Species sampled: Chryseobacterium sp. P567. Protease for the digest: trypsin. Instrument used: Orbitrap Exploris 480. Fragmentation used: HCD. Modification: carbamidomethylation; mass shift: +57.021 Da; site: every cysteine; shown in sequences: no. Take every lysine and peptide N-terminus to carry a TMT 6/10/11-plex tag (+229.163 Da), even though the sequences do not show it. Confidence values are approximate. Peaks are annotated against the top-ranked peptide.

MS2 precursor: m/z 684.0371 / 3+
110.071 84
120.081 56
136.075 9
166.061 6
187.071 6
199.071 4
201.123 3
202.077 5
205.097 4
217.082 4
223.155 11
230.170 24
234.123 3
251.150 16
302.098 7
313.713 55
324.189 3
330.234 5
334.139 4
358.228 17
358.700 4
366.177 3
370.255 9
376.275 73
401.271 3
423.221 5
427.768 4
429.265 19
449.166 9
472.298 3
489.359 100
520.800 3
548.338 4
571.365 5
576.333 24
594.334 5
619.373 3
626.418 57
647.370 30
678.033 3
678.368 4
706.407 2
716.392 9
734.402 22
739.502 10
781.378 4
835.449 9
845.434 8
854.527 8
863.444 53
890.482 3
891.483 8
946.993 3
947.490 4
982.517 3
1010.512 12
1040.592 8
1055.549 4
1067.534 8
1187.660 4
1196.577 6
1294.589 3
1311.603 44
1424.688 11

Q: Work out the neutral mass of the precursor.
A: 2049.089 Da. Working: subtract the proton mass 1.00728 from the m/z, then multiply by 3.

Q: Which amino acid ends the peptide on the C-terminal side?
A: K = lysine.

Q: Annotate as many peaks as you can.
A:
  489.359 y2+
  110.071 imm(H)
  376.275 y1+
  626.418 y3+
  120.081 imm(F)
  313.713 y3++
  863.444 b6+
  1311.603 b10+
  647.370 b4+
  230.170 tag ion
  576.333 b3+
  734.402 b5+
  429.265 b2+
  358.228 b1+
  251.150 internal IH
  1010.512 b7+
  1424.688 b11+
  223.155 internal IH-CO
  739.502 y4+
  449.166 internal FGED
  716.392 b5-H2O+
  370.255 y4++
  835.449 a6+
  1040.592 y7+
  854.527 y5+
  1067.534 b8+
  845.434 b6-H2O+
  302.098 internal GED
  187.071 internal GE
  1196.577 b9+
  330.234 a1+
  594.334 y8++
  678.368 precursor-NH3+++
  781.378 b12++
  199.071 internal SE-H2O
  427.768 y5++
  205.097 internal FG
  1187.660 y8+
  217.082 internal SE
  334.139 internal EFG
  548.338 a3+
  520.800 y7++
  366.177 internal DIH
  619.373 a4+
  678.033 precursor-H2O+++
  982.517 a7+
  401.271 a2+
  706.407 a5+

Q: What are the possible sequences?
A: QAFASEFGEDIHLK, 0.99

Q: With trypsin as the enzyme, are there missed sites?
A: None.

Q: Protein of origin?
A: Iron-sulfur cluster carrier protein (AOB46_17680, A0A0N0IUN5, Chryseobacterium indologenes), residues 53 to 66 (shared; other genes: 2).

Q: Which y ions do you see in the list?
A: y1, y2, y3, y4, y5, y7 and y8.